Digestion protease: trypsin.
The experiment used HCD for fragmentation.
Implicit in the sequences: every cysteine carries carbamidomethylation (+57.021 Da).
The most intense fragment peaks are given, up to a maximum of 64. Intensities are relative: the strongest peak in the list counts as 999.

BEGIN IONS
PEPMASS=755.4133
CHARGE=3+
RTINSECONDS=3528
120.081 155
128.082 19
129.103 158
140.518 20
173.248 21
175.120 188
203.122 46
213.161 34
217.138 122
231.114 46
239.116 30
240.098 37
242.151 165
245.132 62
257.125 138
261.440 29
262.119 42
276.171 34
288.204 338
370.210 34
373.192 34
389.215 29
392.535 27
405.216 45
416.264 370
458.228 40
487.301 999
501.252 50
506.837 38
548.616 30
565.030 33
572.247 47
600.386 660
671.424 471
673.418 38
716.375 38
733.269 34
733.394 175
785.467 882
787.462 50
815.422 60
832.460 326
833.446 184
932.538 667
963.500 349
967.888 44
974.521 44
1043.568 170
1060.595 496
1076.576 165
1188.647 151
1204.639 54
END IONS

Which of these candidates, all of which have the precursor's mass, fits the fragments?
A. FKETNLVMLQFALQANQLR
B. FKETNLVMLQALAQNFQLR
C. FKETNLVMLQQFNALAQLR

Candidate C. Count the b and y ions that match: 12 for A, 12 for B and 17 for C.

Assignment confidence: almost certain
Fragment annotation: 175.120: y1; 288.204: y2; 416.264: y3; 487.301: y4; 600.386: y5; 671.424: y6; 785.467: y7; 932.538: y8; 1060.595: y9; 1188.647: y10; 276.171: b2; 405.216: b3; 733.394: b6; 832.460: b7; 963.500: b8; 1076.576: b9; 1204.639: b10; 1043.568: y9-NH3; 213.161: internal-LV; 217.138: internal-ML-CO; 242.151: internal-LQ; 245.132: internal-ML; 257.125: internal-QQ; 262.119: internal-FN; 370.210: internal-LQQ; 373.192: internal-MLQ; 458.228: internal-ETNL; 501.252: internal-MLQQ; 120.081: Imm-F